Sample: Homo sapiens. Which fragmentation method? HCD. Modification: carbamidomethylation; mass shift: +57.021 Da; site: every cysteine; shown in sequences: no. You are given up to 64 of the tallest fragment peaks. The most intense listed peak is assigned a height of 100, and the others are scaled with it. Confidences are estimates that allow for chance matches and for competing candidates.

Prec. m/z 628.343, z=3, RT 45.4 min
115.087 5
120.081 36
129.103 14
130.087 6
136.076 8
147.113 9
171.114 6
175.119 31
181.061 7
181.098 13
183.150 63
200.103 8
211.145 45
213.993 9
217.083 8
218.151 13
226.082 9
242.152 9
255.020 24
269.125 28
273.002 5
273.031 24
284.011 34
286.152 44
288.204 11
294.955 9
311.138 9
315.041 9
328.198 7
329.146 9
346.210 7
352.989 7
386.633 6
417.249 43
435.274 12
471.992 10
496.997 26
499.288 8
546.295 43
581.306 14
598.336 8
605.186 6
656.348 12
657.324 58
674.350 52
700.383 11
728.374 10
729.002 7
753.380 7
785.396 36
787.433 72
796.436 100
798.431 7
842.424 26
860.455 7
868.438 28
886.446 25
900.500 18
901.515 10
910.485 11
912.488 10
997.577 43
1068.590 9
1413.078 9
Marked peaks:
120.08	imm(F)
129.10	y1-H2O
130.09	y1-NH3
147.11	y1
183.15	int(PL-CO)
200.10	int(AQ)
211.15	int(PL)
218.15	y2
242.15	int(LQ)
269.13	b2-NH3
286.15	b2
311.14	int(QEA-H2O)
328.20	y3-H2O
329.15	int(QEA)
346.21	y3
417.25	y4
499.29	y9²⁺
546.30	y5
581.31	b5
657.32	y6-NH3
674.35	y6
700.38	a6
728.37	b6
785.40	b7
787.43	y7
868.44	b8-H2O
886.45	b8
997.58	y9
Candidate sequences: {"ERPPTFGTPLLQEAQAK": "99%"}
Mods: none | Molecular formula: C84H135N23O26 | Share of listed intensity explained: 59% | Cleavages seen: 12 of 16 | Protein match: 5'-nucleotidase domain-containing protein 3 (NT5DC3, Q86UY8) | Organism: Homo sapiens | Neutral mass: 1882.007 Da